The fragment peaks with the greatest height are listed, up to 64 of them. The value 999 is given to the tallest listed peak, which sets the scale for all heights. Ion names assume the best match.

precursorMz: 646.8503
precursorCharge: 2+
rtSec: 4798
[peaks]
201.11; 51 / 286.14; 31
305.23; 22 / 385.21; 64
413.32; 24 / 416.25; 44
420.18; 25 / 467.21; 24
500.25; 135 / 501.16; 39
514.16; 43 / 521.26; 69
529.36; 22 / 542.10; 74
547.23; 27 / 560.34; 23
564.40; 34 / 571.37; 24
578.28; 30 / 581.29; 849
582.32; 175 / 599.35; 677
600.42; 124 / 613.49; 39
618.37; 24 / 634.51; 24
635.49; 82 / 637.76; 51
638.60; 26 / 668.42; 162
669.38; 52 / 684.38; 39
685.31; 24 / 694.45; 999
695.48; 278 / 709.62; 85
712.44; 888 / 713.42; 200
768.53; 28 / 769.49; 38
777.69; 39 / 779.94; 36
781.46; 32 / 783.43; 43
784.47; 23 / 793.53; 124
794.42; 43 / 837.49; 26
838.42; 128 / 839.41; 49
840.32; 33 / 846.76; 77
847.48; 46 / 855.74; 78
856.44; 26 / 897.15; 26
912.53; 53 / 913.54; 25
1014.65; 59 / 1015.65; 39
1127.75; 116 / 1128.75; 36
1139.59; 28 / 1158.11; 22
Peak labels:
- 286.14: b3
- 467.21: y4
- 500.25: b5
- 501.16: b5 iso1
- 581.29: y6
- 582.32: y6 iso1
- 599.35: b6
- 600.42: b6 iso1
- 694.45: y7
- 695.48: y7 iso1
- 712.44: b7
- 713.42: b7 iso1
- 769.49: b8
- 793.53: y8
- 794.42: y8 iso1
- 1014.65: b11
- 1015.65: b11 iso1
- 1127.75: b12
- 1128.75: b12 iso1
Candidates:
#1 VADTLVIGGGMLF (high, 99%)
Modified residues: none; Chemical formula: C59H97N13O17S; Monoisotopic mass: 1291.6846 Da; Mass error: +1.1 ppm; Intensity explained: 71%; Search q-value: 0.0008; Species: Cutibacterium granulosum

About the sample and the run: Taxon: Cutibacterium granulosum DSM 20700. The protease used was trypsin. Fragmentation: CID; instrument: Orbitrap Fusion Lumos. Expect fragment mass errors of up to 0.5 m/z.